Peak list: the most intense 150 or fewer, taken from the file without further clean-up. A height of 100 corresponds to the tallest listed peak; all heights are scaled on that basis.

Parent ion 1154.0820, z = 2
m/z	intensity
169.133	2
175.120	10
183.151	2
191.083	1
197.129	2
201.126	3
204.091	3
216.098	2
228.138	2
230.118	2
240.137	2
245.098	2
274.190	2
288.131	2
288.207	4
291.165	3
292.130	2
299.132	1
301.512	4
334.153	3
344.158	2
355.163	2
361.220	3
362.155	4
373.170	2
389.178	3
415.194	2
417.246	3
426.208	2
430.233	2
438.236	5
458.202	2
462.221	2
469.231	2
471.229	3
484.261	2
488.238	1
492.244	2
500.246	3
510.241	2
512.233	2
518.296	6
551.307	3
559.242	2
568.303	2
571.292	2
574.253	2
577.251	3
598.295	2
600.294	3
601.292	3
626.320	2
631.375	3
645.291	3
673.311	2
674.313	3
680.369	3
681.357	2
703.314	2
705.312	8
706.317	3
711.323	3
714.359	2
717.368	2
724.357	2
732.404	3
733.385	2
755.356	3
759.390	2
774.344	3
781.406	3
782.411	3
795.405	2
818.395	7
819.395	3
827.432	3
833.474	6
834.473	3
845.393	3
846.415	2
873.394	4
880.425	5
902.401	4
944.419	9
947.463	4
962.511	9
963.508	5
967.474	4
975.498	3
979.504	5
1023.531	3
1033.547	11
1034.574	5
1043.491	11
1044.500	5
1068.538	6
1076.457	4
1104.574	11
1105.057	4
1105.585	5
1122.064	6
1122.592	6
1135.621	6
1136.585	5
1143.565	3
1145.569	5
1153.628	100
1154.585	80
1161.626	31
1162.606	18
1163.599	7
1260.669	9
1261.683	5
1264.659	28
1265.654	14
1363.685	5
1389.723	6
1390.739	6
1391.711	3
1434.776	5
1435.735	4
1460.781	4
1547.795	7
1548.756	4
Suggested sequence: VPM[Oxidation]GSGQEAAVPVTWTEIFSGK
How sure: near certain
Calculated mass: 2306.1253 Da
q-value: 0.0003
Protein's organism: Homo sapiens
Stretches of unproven order: V1-P2, G4-Q7, E8-A9, P12-V13, E17-I18, S20-K22
What each peak is:
291.165,y3
438.236,y4
680.369,y6
781.406,y7
967.474,y8
1068.538,y9
1264.659,y11
1434.776,y13
197.129,b2
344.158,b3
673.311,b7
873.394,b9
944.419,b10
1043.491,b11
169.133,a2
1145.569,p-NH3^2
292.130,internal FSG
484.261,internal PVTW
782.411,y7+i
1044.500,b11+i
1265.654,y11+i

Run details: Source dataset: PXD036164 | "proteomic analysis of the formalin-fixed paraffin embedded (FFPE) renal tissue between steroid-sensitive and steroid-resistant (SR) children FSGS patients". organism=Homo sapiens. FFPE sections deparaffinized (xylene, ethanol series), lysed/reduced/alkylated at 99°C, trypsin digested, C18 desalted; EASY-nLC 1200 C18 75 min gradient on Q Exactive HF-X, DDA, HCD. Enzyme: trypsin. The method of fragmentation was HCD.